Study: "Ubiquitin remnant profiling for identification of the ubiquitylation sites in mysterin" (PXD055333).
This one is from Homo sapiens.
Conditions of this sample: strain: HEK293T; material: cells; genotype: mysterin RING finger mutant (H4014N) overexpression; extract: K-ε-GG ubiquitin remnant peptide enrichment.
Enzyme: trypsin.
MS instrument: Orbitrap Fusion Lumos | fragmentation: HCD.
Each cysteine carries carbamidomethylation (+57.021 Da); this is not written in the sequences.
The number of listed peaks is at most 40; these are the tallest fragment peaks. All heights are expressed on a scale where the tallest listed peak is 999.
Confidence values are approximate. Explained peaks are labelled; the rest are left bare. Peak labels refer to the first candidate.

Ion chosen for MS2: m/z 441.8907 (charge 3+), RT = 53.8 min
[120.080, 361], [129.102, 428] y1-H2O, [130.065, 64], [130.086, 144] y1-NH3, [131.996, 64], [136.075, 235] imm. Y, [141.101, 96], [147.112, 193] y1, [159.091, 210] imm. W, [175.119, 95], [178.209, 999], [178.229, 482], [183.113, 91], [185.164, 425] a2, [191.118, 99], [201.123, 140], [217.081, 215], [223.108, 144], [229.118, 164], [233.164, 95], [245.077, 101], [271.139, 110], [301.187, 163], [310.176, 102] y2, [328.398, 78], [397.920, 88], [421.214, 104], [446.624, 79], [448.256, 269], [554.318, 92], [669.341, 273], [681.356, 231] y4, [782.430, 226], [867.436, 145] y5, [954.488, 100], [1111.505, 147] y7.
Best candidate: VLDEWK[GG]EYK, 99%
Mods: a diglycine remnant of ubiquitin on K6; Elemental formula: C61H90N14O19; Mass error: -0.3 ppm; Residues the ladder does not order: V1-L2, D3-E4, K6-E7